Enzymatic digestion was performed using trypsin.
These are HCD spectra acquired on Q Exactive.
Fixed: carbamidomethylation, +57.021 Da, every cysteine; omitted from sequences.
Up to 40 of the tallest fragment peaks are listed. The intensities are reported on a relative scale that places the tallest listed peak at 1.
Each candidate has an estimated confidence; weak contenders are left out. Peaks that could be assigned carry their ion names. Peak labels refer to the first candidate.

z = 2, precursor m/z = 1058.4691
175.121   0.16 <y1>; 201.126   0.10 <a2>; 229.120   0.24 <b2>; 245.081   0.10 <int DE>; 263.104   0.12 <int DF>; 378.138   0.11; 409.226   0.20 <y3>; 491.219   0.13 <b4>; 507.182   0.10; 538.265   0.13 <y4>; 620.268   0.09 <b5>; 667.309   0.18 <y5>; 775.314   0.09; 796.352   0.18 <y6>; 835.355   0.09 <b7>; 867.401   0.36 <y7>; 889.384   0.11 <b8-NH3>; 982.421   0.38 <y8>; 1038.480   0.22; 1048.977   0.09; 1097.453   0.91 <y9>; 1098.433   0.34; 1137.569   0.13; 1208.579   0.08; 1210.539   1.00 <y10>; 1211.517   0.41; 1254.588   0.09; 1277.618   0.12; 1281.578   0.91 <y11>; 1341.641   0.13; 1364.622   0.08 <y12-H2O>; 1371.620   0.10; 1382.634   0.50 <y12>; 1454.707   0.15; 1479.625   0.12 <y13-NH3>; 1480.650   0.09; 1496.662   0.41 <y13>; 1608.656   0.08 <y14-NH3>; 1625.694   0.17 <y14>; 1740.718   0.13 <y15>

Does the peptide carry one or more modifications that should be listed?
No reportable modification.

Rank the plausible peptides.
IDFDENTALDDAEEESFR (99%)

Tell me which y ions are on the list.
y1, y3, y4, y5, y6, y7, y8, y9, y10, y11, y12, y13, y14 and y15.

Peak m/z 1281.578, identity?
Ion: y11. m/z: 1281.578. Corresponds to the last 11 residues (ALDDAEEESFR), charge 1+.

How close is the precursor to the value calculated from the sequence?
Against the calculated m/z of 1058.4531, the error is +15.1 ppm.

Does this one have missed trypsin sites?
None were missed.